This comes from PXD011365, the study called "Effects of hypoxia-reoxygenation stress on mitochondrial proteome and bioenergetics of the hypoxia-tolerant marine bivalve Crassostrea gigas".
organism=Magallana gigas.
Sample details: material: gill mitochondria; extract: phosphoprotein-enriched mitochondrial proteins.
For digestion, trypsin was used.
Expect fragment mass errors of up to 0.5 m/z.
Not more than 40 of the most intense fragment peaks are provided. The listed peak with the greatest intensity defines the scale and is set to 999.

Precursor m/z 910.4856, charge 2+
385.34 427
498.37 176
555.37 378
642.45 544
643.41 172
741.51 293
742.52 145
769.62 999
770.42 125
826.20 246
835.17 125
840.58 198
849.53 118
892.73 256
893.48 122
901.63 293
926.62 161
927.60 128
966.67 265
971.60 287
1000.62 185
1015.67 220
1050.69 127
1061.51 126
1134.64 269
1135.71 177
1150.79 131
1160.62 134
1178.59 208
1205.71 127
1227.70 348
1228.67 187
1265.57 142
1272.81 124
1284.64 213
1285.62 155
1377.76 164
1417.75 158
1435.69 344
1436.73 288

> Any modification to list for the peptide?
Nope.

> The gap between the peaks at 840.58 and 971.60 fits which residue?
For a gap of 131.02, the match is methionine (M), with residue mass 131.04.

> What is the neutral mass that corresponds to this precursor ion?
1818.957 Da, the result of (m/z minus 1.00728) times 2.

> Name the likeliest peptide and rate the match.
VETIGDAYMVVSGLPIR (98%)

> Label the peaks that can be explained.
- y3, 385.34
- y4, 498.37
- y5, 555.37
- y6, 642.45
- y6 iso1, 643.41
- y7, 741.51
- y7 iso1, 742.52
- y8, 840.58
- b8, 849.53
- precursor-H2O 2+, 901.63
- y9, 971.60
- b10-H2O, 1061.51
- y10, 1134.64
- y10 iso1, 1135.71
- b11-H2O, 1160.62
- b11, 1178.59
- y11, 1205.71
- b12, 1265.57
- y13, 1377.76
- b14-H2O, 1417.75
- b14, 1435.69
- b14 iso1, 1436.73